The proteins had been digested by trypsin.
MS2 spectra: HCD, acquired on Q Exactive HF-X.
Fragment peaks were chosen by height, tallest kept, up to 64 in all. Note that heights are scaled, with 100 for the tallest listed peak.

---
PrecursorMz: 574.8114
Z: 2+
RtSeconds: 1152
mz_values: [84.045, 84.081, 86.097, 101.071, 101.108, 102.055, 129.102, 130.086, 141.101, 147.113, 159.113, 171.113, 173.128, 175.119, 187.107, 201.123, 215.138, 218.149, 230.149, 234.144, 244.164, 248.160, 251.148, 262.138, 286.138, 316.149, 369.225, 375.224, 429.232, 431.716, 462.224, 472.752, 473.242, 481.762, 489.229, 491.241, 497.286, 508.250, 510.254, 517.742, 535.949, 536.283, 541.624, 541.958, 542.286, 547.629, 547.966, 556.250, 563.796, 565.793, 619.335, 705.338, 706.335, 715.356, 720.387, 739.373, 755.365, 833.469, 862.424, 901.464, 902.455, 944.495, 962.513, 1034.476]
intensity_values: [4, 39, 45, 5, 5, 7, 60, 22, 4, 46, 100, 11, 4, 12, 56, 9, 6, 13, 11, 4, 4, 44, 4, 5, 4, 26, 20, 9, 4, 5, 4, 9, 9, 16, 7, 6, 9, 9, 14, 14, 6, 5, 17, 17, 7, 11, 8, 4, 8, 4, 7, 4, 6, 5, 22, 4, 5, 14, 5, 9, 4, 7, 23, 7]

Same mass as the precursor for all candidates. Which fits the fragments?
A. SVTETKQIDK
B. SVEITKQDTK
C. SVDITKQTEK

Answer: B
Number of matched b and y ions: 6 for A, 12 for B and 4 for C.

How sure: 99%
Peaks accounted for: immonium E-H2O 84.045, immonium K-NH3 84.081, immonium L/I 86.097, immonium Q 101.071, immonium K 101.108, immonium E 102.055, y1-H2O 129.102, y1-NH3 130.086, y1 147.113, a2 159.113, b2 187.107, int(IT) 215.138, y2-H2O 230.149, y2 248.160, b3 316.149, b4 429.232, y8-H2O++ 472.752, y8++ 481.762, y4 491.241, y5 619.335, y6 720.387, y7 833.469, b8 901.464, y8-H2O 944.495, y8 962.513